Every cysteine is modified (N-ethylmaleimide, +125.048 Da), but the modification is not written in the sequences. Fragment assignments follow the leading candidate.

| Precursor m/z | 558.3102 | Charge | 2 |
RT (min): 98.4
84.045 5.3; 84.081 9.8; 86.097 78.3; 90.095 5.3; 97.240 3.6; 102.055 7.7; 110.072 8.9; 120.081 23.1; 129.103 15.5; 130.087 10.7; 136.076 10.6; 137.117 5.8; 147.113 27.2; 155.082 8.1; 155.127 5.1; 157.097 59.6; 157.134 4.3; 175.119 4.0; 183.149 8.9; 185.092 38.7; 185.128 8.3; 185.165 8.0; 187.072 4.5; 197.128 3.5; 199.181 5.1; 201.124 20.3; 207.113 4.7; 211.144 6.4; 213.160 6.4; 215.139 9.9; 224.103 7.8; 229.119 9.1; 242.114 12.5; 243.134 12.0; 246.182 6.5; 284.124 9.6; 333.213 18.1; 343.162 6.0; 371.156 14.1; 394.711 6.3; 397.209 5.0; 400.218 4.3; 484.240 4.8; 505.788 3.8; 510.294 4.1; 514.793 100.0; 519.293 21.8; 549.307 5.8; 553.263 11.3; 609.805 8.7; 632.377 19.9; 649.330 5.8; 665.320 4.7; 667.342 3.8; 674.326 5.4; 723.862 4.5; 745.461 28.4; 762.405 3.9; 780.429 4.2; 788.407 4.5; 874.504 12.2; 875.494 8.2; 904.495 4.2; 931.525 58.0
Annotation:
m/z 147.113: y1
m/z 246.182: y2
m/z 333.213: y3
m/z 519.293: y4
m/z 632.377: y5
m/z 745.461: y6
m/z 874.504: y7
m/z 931.525: y8
m/z 514.793: y9²⁺
m/z 185.092: b2
m/z 242.114: b3
m/z 371.156: b4
m/z 484.240: b5
m/z 129.103: y1-H2O
m/z 130.087: y1-NH3
m/z 505.788: y9-H2O²⁺
m/z 224.103: b3-H2O
m/z 157.097: a2
m/z 343.162: a4
m/z 549.307: precursor-H2O²⁺
m/z 155.082: internal PG
m/z 187.072: internal GQ[Deamidated]
m/z 215.139: internal Q[Deamidated]L-CO
m/z 243.134: internal Q[Deamidated]L
m/z 284.124: internal PGQ[Deamidated]
m/z 397.209: internal PGQ[Deamidated]L
m/z 510.294: internal PGQ[Deamidated]LL
m/z 84.081: imm. K-NH3
m/z 86.097: imm. L/I
Peptide call: SPGQ[Deamidated]LLWSVK
Confidence: secure, 99%
Modifications: deamidation on Q4; Elemental formula: C52H82N12O15; Calculated monoisotopic mass: 1114.6023 Da; Precursor mass error: +3.2 ppm; Intensity explained: 72%; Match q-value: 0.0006; Protein: Periodic tryptophan protein 1 homolog (nclb, A1Z8D0); Protein positions: 355-364; Taxon: Drosophila melanogaster; Order not shown by the fragments: none

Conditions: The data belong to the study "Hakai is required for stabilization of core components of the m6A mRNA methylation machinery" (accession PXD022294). The sample analysed here came from Drosophila melanogaster. Experimental condition: strain: S2R+; material: cells; silac mix: Hakai knockdown (heavy) vs lacZ control knockdown (light), forward. Proteins were proteolysed with trypsin. These are HCD spectra acquired on Q Exactive Plus.